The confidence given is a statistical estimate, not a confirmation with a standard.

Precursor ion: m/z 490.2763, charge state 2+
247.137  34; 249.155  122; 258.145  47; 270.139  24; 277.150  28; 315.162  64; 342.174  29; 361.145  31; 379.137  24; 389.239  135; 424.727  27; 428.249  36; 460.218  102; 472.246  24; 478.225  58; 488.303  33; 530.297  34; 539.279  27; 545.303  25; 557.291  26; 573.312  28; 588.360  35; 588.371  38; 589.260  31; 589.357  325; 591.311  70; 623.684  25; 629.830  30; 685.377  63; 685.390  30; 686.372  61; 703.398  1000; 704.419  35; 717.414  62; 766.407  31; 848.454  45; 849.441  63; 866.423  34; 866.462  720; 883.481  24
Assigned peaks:
249.155 a2+
258.145 y2-H2O+
277.150 b2+
389.239 y3+
424.727 y7-H2O++
428.249 internal-NTVI
478.225 internal-YNTV
488.303 y4+
573.312 b5-H2O+
589.357 y5+
591.311 b5+
685.390 y6-H2O+
686.372 y6-NH3+
703.398 y6+
848.454 y7-H2O+
849.441 y7-NH3+
866.462 y7+
Possible sequences:
#1 IYNTVIEK (0.99)
Mods: none; Mass error: -0.6 ppm; Intensity explained: 77%; Bonds covered: 5 of 7; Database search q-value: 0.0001; From protein: Tetratricopeptide repeat protein (NEF87_004034, A0ABY6HYW2); Location: 1816-1823; Order not shown by the fragments: I6-K8

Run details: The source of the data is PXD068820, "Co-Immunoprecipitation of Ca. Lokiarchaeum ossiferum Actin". The sample originates from Candidatus Lokiarchaeum ossiferum. The study asks which proteins interact with the archaeal actin homologue (Lokiactin) in the Asgard archaeon Candidatus Lokiarchaeum ossiferum, as part of work on actin-dependent protrusion dynamics and crawling motility. Formaldehyde-crosslinked enrichment cultures were lysed, and Lokiactin complexes were immunoprecipitated with an anti-Lokiactin antibody, with IgG beads as the negative control, in replicate pull-downs. Sample conditions: material: formaldehyde-crosslinked cell lysate; treatment: anti-Lokiactin antibody pull-down; extract: immunoprecipitation, on-bead digest. The digestion used trypsin. Instrument of acquisition: timsTOF HT.